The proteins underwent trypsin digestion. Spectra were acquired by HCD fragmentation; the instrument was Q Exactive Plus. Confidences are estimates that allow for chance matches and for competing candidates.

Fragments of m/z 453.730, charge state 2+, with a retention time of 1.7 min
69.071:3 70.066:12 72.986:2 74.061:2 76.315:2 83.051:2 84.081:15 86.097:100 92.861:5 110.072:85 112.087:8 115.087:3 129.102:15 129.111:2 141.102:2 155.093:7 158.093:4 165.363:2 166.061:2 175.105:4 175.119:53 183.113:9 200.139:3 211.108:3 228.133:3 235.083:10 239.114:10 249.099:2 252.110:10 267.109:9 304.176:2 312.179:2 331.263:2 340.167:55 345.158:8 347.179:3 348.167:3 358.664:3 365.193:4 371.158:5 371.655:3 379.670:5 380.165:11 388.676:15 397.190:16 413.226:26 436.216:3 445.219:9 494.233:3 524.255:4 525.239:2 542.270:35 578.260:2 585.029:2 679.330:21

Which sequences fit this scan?
#1 INHETHR	99%

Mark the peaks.
* 175.119 = y1
* 312.179 = y2
* 413.226 = y3
* 542.270 = y4
* 679.330 = y5
* 340.167 = y5²⁺
* 397.190 = y6²⁺
* 228.133 = b2
* 365.193 = b3
* 494.233 = b4
* 158.093 = y1-NH3
* 524.255 = y4-H2O
* 525.239 = y4-NH3
* 388.676 = y6-NH3²⁺
* 211.108 = b2-NH3
* 347.179 = b3-H2O
* 348.167 = b3-NH3
* 578.260 = b5-NH3
* 200.139 = a2
* 445.219 = p-NH3²⁺
* 239.114 = int TH
* 249.099 = int HE-H2O
* 252.110 = int NH
* 267.109 = int HE
* 74.061 = T immonium
* 86.097 = L/I immonium
* 110.072 = H immonium
* 112.087 = R-NH3 immonium

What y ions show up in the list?
y1, y2, y3, y4, y5 and y6.

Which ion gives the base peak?
m/z 86.097 is assigned as L/I immonium, that is, the immonium ion of leucine or isoleucine.

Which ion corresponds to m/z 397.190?
For m/z 397.190, the assignment is y6²⁺: the last 6 residues (NHETHR), charge 2+.

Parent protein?
30S ribosomal protein S1 (rpsA, A0A9W6GWW2, Methylocystis echinoides), residues 257 to 263 (not unique: other genes encoding it, 2).